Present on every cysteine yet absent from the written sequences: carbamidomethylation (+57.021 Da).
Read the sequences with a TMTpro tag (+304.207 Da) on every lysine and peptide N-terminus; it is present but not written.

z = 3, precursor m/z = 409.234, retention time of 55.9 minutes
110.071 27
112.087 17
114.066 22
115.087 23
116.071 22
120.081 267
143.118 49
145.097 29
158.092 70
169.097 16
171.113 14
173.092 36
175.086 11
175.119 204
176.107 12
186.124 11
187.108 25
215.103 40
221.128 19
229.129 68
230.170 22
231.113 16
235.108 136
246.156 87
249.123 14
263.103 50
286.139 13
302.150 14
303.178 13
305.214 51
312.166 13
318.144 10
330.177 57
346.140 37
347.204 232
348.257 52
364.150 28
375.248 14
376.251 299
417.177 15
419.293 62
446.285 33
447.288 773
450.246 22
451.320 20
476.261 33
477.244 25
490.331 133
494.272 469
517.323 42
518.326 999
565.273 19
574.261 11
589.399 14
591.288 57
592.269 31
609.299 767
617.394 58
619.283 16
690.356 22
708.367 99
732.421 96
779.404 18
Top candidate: AAAVDFTAR
Estimated confidence: secure
Also possible: nothing close
Chemical formula: C48[13C]7H89N13[15N]2O16
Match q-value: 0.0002
Precursor neutral mass: 1224.680 Da
Order not shown by the fragments: none
Peaks accounted for:
| m/z | ion |
|---|---|
| 112.087 | imm. R-NH3 |
| 120.081 | imm. F |
| 143.118 | int. AV-CO |
| 145.097 | int. TA-CO |
| 158.092 | y1-NH3 |
| 171.113 | int. AV |
| 173.092 | int. TA |
| 175.119 | y1 |
| 187.108 | int. VD-CO |
| 215.103 | int. VD |
| 221.128 | int. FT-CO |
| 229.129 | y2-NH3 |
| 231.113 | int. FT-H2O |
| 235.108 | int. DF-CO |
| 246.156 | y2 |
| 249.123 | int. FT |
| 263.103 | int. DF |
| 286.139 | int. AVD |
| 305.214 | whole tag |
| 330.177 | y3-NH3 |
| 346.140 | int. DFT-H2O |
| 347.204 | y3 |
| 348.257 | a1 |
| 364.150 | int. DFT |
| 376.251 | b1 |
| 419.293 | a2 |
| 447.288 | b2 |
| 476.261 | y4-H2O |
| 477.244 | y4-NH3 |
| 490.331 | a3 |
| 494.272 | y4 |
| 518.326 | b3 |
| 589.399 | a4 |
| 591.288 | y5-H2O |
| 592.269 | y5-NH3 |
| 609.299 | y5 |
| 617.394 | b4 |
| 690.356 | y6-H2O |
| 708.367 | y6 |
| 732.421 | b5 |
| 779.404 | y7 |

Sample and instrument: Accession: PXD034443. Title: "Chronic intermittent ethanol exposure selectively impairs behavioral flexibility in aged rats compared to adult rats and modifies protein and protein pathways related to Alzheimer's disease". The specimen is from Rattus norvegicus. Sample conditions: material: hippocampus; time: young adult (8 weeks old at start); tmt mix: ethanol gavage and water gavage rats; fraction: 1. Cleavage enzyme: trypsin. MS used: Q Exactive HF.